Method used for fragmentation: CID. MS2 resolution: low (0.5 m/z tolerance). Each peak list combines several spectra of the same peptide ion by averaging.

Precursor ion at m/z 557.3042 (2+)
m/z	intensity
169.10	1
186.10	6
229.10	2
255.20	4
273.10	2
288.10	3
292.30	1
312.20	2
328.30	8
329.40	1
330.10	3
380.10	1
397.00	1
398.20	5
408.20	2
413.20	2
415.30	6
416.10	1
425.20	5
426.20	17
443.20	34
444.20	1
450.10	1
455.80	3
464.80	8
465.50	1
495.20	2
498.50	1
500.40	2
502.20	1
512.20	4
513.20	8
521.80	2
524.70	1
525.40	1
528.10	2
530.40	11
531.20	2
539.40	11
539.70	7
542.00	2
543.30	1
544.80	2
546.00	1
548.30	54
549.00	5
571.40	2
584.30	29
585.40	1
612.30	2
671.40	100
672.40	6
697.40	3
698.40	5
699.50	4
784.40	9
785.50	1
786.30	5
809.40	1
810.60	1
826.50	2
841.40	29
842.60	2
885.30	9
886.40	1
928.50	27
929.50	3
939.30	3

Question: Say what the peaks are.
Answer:
* 186.10 = b2
* 255.20 = b3-H2O
* 273.10 = b3
* 288.10 = y2
* 312.20 = b4-H2O
* 330.10 = b4
* 398.20 = y3-H2O
* 415.30 = a5
* 425.20 = b5-H2O
* 426.20 = b5-NH3
* 443.20 = b5
* 444.20 = b5 13C
* 464.80 = y9++
* 500.40 = y10++
* 512.20 = b6-H2O
* 513.20 = b6-NH3
* 530.40 = b6
* 548.30 = precursor-H2O++
* 584.30 = y5
* 585.40 = y5 13C
* 671.40 = y6
* 672.40 = y6 13C
* 698.40 = b8
* 784.40 = y7
* 785.50 = y7 13C
* 826.50 = b9
* 841.40 = y8
* 842.60 = y8 13C
* 928.50 = y9
* 929.50 = y9 13C

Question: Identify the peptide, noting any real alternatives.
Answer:
1. NASGISPAQIR (0.99)

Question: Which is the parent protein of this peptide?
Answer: NEDD8-conjugating enzyme ubc12 (ubc12, O74549), residues 17 to 27.